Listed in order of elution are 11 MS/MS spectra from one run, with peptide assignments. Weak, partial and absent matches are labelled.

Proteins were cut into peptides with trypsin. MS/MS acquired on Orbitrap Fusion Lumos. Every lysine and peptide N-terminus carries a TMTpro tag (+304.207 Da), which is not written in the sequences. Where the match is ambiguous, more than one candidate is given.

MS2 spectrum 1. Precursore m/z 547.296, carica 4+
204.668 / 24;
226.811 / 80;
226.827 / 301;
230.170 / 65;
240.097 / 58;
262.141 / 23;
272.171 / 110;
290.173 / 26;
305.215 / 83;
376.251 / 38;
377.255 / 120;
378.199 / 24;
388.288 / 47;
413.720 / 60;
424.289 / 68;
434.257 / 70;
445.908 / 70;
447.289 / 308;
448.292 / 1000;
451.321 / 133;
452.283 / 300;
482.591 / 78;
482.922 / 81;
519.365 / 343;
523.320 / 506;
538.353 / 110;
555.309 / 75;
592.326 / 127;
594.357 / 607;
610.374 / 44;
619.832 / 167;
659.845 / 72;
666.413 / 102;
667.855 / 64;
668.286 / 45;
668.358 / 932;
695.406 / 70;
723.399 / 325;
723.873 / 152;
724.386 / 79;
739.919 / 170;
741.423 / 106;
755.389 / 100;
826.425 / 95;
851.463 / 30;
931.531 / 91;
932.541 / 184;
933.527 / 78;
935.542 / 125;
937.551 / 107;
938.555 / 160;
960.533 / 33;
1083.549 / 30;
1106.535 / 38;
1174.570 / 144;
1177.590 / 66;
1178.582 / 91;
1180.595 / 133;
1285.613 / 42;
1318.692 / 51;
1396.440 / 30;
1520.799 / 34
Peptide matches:
1. FAAEQPEN[-17.0265]GKNHPR (prob. 0.50)
2. FAAEQPENGKN[-17.0265]HPR (prob. 0.25)
Assignments for the leading candidate: 272.171 -> y2 | 262.141 -> y4++ | 555.309 -> y7++ | 619.832 -> y8++ | 668.358 -> y9++ | 445.908 -> y9+++ | 452.283 -> b1 | 523.320 -> b2 | 594.357 -> b3 | 723.399 -> b4 | 851.463 -> b5 | 1174.570 -> b8 | 938.555 -> y5-NH3 | 1318.692 -> y9-NH3 | 659.845 -> y9-NH3++ | 723.873 -> y10-NH3++ | 424.289 -> a1 | 695.406 -> a4 | 305.215 -> intact tag

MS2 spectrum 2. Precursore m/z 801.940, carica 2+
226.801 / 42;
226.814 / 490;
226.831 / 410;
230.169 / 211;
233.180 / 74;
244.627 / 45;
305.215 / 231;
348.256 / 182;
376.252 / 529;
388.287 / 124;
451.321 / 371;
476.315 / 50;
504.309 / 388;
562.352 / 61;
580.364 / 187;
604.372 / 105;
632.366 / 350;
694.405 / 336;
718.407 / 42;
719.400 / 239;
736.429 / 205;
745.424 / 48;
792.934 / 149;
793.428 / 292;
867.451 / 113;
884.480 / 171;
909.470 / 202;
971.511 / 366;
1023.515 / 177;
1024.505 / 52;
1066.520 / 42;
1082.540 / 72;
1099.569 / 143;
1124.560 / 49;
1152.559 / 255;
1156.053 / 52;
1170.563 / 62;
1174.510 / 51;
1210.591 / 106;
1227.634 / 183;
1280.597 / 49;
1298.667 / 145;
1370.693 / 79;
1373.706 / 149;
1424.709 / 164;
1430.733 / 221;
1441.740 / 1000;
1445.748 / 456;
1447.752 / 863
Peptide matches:
1. AQQSW[+3.9949]NEK (prob. 0.90)
Assignments: 451.321 -> y1 | 580.364 -> y2 | 694.405 -> y3 | 884.480 -> y4 | 971.511 -> y5 | 1099.569 -> y6 | 1227.634 -> y7 | 376.252 -> b1 | 504.309 -> b2 | 632.366 -> b3 | 719.400 -> b4 | 909.470 -> b5 | 1023.515 -> b6 | 1152.559 -> b7 | 562.352 -> y2-H2O | 867.451 -> y4-NH3 | 1082.540 -> y6-NH3 | 1210.591 -> y7-NH3 | 348.256 -> a1 | 476.315 -> a2 | 604.372 -> a3 | 1124.560 -> a7 | 792.934 -> p-H2O++ | 793.428 -> p-NH3++ | 305.215 -> intact tag

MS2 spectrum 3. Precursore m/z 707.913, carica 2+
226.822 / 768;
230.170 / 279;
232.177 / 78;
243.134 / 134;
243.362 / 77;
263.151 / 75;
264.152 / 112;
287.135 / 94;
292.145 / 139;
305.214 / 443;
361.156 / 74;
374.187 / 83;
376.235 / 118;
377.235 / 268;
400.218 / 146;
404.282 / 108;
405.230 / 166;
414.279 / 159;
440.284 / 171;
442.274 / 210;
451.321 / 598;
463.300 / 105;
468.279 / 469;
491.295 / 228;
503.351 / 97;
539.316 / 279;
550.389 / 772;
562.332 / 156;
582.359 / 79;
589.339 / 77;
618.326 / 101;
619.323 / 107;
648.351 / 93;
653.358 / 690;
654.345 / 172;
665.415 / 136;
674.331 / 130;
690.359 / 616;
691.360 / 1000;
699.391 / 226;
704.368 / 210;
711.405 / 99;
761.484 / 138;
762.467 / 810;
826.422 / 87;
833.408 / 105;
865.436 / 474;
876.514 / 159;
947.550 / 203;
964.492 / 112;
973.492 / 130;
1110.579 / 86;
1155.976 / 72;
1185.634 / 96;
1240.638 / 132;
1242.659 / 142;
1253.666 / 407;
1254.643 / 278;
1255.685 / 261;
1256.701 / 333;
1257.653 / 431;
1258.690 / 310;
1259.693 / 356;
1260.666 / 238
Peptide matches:
1. YANPN[+0.9840]VK (prob. 0.99)
Assignments: 451.321 -> y1 | 550.389 -> y2 | 665.415 -> y3 | 762.467 -> y4 | 876.514 -> y5 | 947.550 -> y6 | 468.279 -> b1 | 539.316 -> b2 | 653.358 -> b3 | 865.436 -> b5 | 440.284 -> a1 | 305.214 -> intact tag

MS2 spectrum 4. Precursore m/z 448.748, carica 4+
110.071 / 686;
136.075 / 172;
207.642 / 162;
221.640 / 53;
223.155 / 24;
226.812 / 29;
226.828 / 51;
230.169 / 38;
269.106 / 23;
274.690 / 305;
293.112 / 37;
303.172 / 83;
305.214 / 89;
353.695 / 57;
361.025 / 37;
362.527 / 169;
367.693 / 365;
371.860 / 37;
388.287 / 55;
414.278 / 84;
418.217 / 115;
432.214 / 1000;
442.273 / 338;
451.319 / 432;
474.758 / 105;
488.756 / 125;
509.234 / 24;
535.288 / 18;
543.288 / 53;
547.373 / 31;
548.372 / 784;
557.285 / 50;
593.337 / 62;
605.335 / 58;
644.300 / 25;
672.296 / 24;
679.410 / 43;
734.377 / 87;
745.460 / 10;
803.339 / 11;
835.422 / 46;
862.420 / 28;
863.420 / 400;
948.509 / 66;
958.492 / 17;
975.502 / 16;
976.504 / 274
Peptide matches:
1. HYEEIHMPK (prob. 0.99)
Assignments: 451.319 -> y1 | 548.372 -> y2 | 274.690 -> y2++ | 679.410 -> y3 | 442.273 -> b1 | 221.640 -> b1++ | 605.335 -> b2 | 303.172 -> b2++ | 734.377 -> b3 | 367.693 -> b3++ | 863.420 -> b4 | 432.214 -> b4++ | 976.504 -> b5 | 488.756 -> b5++ | 557.285 -> b6++ | 371.860 -> b6+++ | 958.492 -> b5-H2O | 414.278 -> a1 | 835.422 -> a4 | 948.509 -> a5 | 269.106 -> int(HM) | 293.112 -> int(YE) | 509.234 -> int(EEIH) | 110.071 -> imm(H) | 136.075 -> imm(Y) | 305.214 -> intact tag

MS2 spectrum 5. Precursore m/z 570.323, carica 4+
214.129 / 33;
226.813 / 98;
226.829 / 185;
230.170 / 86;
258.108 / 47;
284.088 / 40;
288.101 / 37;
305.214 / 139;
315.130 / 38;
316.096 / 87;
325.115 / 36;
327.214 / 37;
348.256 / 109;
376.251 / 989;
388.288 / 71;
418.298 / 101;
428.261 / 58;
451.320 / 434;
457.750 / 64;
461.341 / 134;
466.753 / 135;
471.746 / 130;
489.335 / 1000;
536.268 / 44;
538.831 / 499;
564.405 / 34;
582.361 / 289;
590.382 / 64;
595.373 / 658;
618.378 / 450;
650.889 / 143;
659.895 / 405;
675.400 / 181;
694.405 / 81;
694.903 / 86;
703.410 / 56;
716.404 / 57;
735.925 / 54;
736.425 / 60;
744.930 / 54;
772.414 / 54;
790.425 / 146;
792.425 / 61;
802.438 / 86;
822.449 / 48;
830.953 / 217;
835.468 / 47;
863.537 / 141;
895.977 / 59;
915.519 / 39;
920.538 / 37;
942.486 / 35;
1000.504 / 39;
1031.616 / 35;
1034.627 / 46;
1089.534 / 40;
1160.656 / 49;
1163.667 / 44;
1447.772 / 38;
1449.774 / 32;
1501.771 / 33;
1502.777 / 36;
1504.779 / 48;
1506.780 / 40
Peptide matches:
1. ALEGDT[-18.0106]SEIGRPAIMK (prob. 0.45)
2. ALEGDTS[-18.0106]EIGRPAIMK (prob. 0.35)
3. ALEGDTSE[-18.0106]IGRPAIMK (prob. 0.05)
Assignments for the leading candidate: 451.320 -> y1 | 582.361 -> y2 | 863.537 -> y5 | 538.831 -> y7++ | 595.373 -> y8++ | 659.895 -> y9++ | 703.410 -> y10++ | 744.930 -> y11++ | 802.438 -> y12++ | 830.953 -> y13++ | 376.251 -> b1 | 489.335 -> b2 | 618.378 -> b3 | 675.400 -> b4 | 790.425 -> b5 | 1089.534 -> b8 | 792.425 -> b13++ | 650.889 -> y9-H2O++ | 694.405 -> y10-H2O++ | 694.903 -> y10-NH3++ | 735.925 -> y11-H2O++ | 772.414 -> b5-H2O | 942.486 -> b7-H2O | 348.256 -> a1 | 461.341 -> a2 | 590.382 -> a3 | 214.129 -> int(GR) | 327.214 -> int(IGR) | 305.214 -> intact tag | 736.425 -> y11-H2O++ M+1

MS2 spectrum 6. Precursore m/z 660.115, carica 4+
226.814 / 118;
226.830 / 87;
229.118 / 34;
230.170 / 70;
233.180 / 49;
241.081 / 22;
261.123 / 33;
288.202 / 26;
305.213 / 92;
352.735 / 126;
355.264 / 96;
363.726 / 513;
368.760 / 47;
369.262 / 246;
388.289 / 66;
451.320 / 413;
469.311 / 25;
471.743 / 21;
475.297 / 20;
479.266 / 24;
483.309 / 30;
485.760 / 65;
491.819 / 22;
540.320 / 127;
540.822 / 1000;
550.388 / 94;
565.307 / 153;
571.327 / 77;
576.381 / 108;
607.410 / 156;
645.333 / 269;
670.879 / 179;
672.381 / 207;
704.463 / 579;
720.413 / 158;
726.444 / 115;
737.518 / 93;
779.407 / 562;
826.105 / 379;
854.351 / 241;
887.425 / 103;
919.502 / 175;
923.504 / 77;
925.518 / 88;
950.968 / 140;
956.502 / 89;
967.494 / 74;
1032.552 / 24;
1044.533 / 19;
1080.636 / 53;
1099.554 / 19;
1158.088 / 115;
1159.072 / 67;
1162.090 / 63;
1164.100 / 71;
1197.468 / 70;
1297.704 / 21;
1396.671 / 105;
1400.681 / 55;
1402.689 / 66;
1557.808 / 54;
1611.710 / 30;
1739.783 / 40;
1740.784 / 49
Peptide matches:
1. KPMDPYVVEEDPGVK + a sodium ion in place of a proton (+21.982 Da) (site open) (prob. 0.90)
Assignments: 451.320 -> y1 | 550.388 -> y2 | 607.410 -> y3 | 704.463 -> y4 | 352.735 -> y4++ | 485.760 -> y6++ | 1099.554 -> y7 | 1297.704 -> y9 | 1557.808 -> y11 | 779.407 -> y11++ | 950.968 -> y14++ | 737.518 -> b1 | 369.262 -> b1++ | 483.309 -> b3++ | 1080.636 -> b4 | 540.822 -> b4++ | 670.879 -> b6++ | 720.413 -> b7++ | 967.494 -> b11++ | 1044.533 -> b13++ | 229.118 -> int(VE) | 261.123 -> int(PY) | 305.213 -> intact tag

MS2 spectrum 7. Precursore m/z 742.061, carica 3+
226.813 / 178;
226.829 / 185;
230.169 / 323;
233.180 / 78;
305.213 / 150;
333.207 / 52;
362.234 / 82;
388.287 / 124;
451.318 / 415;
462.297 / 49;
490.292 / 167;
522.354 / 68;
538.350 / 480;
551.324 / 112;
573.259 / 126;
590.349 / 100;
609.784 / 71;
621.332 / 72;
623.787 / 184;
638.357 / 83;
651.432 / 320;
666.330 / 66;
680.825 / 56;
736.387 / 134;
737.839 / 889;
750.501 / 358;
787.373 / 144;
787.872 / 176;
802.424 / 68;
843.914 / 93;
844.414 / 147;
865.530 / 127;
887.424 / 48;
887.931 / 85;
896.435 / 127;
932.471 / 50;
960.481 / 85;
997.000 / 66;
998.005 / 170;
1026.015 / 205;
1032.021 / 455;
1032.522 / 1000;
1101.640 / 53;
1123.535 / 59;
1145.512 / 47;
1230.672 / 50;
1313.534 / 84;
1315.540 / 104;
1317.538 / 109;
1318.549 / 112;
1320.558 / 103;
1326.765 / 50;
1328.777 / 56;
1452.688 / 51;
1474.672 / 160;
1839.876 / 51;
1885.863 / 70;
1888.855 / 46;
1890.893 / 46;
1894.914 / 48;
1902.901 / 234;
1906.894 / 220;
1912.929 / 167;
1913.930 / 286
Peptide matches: unidentified

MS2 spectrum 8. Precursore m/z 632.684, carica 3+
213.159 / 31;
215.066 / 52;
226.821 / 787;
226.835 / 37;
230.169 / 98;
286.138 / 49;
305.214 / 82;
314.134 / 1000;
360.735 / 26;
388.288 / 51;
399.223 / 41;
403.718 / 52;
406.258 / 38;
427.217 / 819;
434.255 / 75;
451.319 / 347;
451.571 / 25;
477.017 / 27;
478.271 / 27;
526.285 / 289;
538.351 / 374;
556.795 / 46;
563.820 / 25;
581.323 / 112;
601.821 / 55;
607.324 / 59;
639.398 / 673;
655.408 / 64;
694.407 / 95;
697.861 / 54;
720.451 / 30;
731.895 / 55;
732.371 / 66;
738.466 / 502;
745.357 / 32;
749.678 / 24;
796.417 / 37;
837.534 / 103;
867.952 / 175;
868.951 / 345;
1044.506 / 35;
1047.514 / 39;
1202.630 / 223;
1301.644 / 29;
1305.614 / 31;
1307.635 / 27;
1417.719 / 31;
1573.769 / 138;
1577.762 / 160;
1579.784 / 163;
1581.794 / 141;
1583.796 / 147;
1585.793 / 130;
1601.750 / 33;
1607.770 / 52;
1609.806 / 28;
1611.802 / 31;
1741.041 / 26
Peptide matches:
1. EFIPAVEEGFK + a sodium ion in place of a proton (+21.982 Da) (site open) (prob. 0.40)
Assignments: 451.319 -> y1 | 655.408 -> y3 | 403.718 -> y4++ | 1202.630 -> y8 | 601.821 -> y8++ | 731.895 -> y10++ | 434.255 -> b1 | 581.323 -> b2 | 694.407 -> b3 | 406.258 -> a1 | 305.214 -> intact tag

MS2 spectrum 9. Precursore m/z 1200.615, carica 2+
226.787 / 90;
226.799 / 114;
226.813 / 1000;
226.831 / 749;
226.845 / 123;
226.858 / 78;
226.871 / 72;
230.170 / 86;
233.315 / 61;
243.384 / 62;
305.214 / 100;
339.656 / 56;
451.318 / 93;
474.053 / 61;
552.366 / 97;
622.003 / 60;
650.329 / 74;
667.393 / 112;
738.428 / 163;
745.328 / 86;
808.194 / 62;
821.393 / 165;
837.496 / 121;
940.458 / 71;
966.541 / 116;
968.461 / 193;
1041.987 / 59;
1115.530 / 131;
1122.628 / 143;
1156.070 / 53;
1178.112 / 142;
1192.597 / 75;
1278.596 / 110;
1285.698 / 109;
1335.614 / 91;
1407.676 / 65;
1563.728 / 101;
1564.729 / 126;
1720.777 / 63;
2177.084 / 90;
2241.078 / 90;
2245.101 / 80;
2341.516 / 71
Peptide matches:
1. SEEGNFFYGVEVAS[+27.9949]TK (prob. 0.90)
Assignments: 451.318 -> y1 | 552.366 -> y2 | 667.393 -> y3 | 738.428 -> y4 | 837.496 -> y5 | 966.541 -> y6 | 1122.628 -> y8 | 1285.698 -> y9 | 650.329 -> b3 | 821.393 -> b5 | 968.461 -> b6 | 1115.530 -> b7 | 1278.596 -> b8 | 1335.614 -> b9 | 1563.728 -> b11 | 305.214 -> intact tag | 1564.729 -> b11 M+1

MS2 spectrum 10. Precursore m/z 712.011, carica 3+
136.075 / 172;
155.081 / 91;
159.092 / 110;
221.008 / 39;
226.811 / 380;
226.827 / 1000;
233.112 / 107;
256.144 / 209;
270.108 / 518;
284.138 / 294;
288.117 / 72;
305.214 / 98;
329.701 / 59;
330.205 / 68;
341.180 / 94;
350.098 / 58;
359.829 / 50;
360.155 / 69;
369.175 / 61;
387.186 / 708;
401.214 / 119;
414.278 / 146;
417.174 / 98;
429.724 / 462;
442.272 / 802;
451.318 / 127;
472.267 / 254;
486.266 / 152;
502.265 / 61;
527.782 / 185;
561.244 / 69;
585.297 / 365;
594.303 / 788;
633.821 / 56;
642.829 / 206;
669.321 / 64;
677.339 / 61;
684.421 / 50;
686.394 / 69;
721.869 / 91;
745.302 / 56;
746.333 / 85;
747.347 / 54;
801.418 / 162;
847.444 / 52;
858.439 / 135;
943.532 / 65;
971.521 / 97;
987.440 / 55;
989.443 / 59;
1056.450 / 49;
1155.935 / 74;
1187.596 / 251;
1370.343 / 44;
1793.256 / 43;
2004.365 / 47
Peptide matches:
1. HPFDGITDPWYNPGDV (prob. 0.99)
Assignments: 233.112 -> y2 | 387.186 -> y4 | 442.272 -> b1 | 686.394 -> b3 | 801.418 -> b4 | 401.214 -> b4++ | 858.439 -> b5 | 429.724 -> b5++ | 971.521 -> b6 | 486.266 -> b6++ | 1187.596 -> b8 | 594.303 -> b8++ | 642.829 -> b9++ | 369.175 -> y4-H2O | 527.782 -> b7-H2O++ | 585.297 -> b8-H2O++ | 633.821 -> b9-H2O++ | 414.278 -> a1 | 943.532 -> a6 | 155.081 -> int(PG) | 256.144 -> int(PW-CO) | 270.108 -> int(PGD) | 284.138 -> int(PW) | 360.155 -> int(PFD) | 417.174 -> int(PFDG) | 561.244 -> int(PWYN) | 136.075 -> imm(Y) | 159.092 -> imm(W) | 305.214 -> intact tag

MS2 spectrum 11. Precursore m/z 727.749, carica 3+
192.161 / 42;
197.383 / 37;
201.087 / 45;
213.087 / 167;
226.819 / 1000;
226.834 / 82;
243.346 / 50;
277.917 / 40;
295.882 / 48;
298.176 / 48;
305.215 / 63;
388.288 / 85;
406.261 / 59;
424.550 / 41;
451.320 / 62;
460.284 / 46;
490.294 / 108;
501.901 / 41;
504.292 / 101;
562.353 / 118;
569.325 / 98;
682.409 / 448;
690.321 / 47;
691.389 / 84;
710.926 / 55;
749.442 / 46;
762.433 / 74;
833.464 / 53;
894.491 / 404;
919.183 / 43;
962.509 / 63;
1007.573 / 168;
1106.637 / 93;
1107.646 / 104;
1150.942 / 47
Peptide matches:
1. TYLPDIVIEAAEE[-18.0106]K (prob. 0.70)
2. TYLPDIVIEAAE[-18.0106]EK (prob. 0.20)
Assignments for the leading candidate: 451.320 -> y1 | 562.353 -> y2 | 691.389 -> y3 | 762.433 -> y4 | 833.464 -> y5 | 962.509 -> y6 | 406.261 -> b1 | 569.325 -> b2 | 682.409 -> b3 | 894.491 -> b5 | 1007.573 -> b6 | 1106.637 -> b7 | 201.087 -> int(EA) | 213.087 -> int(PD) | 305.215 -> intact tag | 1107.646 -> b7 M+1